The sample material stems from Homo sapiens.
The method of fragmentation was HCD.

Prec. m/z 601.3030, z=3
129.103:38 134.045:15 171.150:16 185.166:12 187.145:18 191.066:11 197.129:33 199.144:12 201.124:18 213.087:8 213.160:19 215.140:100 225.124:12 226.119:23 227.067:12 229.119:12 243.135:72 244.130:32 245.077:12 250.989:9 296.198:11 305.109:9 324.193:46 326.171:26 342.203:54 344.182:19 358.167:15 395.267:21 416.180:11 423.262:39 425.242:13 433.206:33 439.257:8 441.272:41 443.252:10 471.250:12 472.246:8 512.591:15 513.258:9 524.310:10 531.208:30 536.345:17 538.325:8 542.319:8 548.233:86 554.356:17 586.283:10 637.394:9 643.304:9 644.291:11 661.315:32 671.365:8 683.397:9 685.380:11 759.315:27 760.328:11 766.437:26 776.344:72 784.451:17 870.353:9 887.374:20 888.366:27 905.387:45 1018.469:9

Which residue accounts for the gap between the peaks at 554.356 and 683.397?
With a residue mass of 129.043, glutamate (E) matches the gap of 129.041.

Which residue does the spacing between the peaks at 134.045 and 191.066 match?
Observed 57.021, residue mass 57.021, matched to glycine (G).

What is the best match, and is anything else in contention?
EIVVLETLEDIDKNGD (prob. 0.90)

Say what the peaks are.
- 134.045: y1
- 171.150: int. VV-28
- 185.166: int. IV-28
- 191.066: y2
- 199.144: int. VV
- 201.124: int. DI-28
- 213.160: int. IV
- 215.140: a2
- 225.124: b2-18
- 227.067: int. ED-18
- 229.119: int. DI
- 243.135: b2
- 244.130: int. DK
- 245.077: int. ED
- 305.109: y3
- 324.193: b3-18
- 326.171: int. LET-18
- 342.203: b3
- 344.182: int. LET
- 416.180: y4-17
- 423.262: b4-18
- 433.206: y4
- 441.272: b4
- 443.252: int. VLET
- 471.250: int. LEDI
- 531.208: y5-17
- 536.345: b5-18
- 548.233: y5
- 554.356: b5
- 643.304: y6-18
- 644.291: y6-17
- 661.315: y6
- 683.397: b6
- 759.315: y7-17
- 766.437: b7-18
- 776.344: y7
- 784.451: b7
- 887.374: y8-18
- 888.366: y8-17
- 905.387: y8
- 1018.469: y9